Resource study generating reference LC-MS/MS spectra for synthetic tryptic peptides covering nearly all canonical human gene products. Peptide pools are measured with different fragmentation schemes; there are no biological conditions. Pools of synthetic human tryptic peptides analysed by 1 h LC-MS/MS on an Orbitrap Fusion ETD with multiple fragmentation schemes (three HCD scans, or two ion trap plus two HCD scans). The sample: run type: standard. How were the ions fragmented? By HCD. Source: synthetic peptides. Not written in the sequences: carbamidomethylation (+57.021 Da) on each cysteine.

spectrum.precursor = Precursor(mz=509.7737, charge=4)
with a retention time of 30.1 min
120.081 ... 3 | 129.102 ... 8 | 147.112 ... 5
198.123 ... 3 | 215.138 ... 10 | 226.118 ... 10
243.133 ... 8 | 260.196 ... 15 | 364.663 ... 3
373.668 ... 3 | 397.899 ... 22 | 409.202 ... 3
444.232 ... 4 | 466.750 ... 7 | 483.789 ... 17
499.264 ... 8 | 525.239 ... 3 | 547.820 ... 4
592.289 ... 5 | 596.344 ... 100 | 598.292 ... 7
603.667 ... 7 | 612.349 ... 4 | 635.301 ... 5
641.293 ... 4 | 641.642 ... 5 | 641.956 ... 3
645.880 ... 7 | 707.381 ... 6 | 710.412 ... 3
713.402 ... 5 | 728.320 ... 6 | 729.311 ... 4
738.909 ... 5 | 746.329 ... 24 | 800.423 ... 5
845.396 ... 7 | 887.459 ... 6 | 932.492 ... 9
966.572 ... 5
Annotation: 147.112 [y1 +K] | 260.196 [y2 +L] | 966.572 [y8] | 483.789 [y8++] | 547.820 [y9++ +Q] | 596.344 [y10++ +P] | 397.899 [y10+++] | 645.880 [y11++ +V] | 738.909 [y13++ +GE] | 746.329 [b7] | 373.668 [b7++] | 845.396 [b8 +V] | 129.102 [y1-H2O] | 198.123 [b2-H2O] | 728.320 [b7-H2O] | 364.663 [b7-H2O++] | 226.118 [internal-PQ] | 707.381 [internal-PRPQLD]
Match: SKDQTGEVPQPRPQLDLK
Certainty: 90%
PTMs: none
Molecular formula: C87H146N26O30
Theoretical neutral mass: 2035.0698 Da
Bond coverage: 7 of 17
Precursor neutral mass: 2035.066 Da
Stretches of unproven order: S1-T5, G6-E7, P11-D16